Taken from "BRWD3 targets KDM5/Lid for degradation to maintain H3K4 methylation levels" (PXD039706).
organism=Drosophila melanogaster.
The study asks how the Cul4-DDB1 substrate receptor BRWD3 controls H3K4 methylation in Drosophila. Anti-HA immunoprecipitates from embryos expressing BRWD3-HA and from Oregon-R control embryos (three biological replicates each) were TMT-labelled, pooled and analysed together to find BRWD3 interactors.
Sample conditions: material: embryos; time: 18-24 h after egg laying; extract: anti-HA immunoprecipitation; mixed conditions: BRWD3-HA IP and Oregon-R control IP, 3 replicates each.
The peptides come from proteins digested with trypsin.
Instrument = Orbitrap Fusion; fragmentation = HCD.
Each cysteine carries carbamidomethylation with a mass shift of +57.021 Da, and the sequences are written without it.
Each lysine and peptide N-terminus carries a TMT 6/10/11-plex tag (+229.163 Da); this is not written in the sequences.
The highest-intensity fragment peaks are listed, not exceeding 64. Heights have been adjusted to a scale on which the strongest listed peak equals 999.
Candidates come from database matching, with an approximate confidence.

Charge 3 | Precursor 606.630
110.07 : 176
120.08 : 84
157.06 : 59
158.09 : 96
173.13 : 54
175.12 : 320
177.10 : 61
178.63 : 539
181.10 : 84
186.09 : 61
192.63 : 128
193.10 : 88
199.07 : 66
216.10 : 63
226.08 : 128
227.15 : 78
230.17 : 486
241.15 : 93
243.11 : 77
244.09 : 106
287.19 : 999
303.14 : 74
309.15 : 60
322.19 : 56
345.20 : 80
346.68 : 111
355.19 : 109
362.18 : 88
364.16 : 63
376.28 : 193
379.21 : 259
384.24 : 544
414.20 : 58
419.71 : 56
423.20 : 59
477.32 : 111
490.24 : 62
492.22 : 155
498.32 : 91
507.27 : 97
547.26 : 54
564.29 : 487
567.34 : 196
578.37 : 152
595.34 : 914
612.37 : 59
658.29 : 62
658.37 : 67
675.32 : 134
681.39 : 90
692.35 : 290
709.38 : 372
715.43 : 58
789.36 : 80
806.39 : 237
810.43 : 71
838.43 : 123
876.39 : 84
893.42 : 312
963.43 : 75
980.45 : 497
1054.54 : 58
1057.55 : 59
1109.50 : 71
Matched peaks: 120.08 immonium F | 158.09 y_1-NH3 | 175.12 y_1 | 186.09 int QG | 216.10 int NE-CO | 226.08 int NE-H2O | 230.17 whole tag | 243.11 int NQ | 244.09 int NE | 287.19 b_1 | 309.15 int PPN | 322.19 y_2 | 362.18 y_3-NH3 | 379.21 y_3 | 384.24 b_2 | 423.20 int PPNN | 490.24 y_4-NH3 | 507.27 y_4 | 547.26 y_5-NH3 | 564.29 y_5 | 567.34 a_4 | 595.34 b_4 | 675.32 y_6-NH3 | 681.39 a_5 | 692.35 y_6 | 709.38 b_5 | 789.36 y_7-NH3 | 806.39 y_7 | 810.43 a_6 | 838.43 b_6 | 876.39 y_8-NH3 | 893.42 y_8 | 963.43 y_9-NH3 | 980.45 y_9 | 1109.50 y_10
Proposed sequence: GPPNNESSNQGQGFR (confident)
Elemental formula: C72[13C]4H117N24[15N]O27
Matched intensity: 72%
Bond coverage: 13 of 14
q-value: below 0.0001
Precursor neutral mass: 1816.868 Da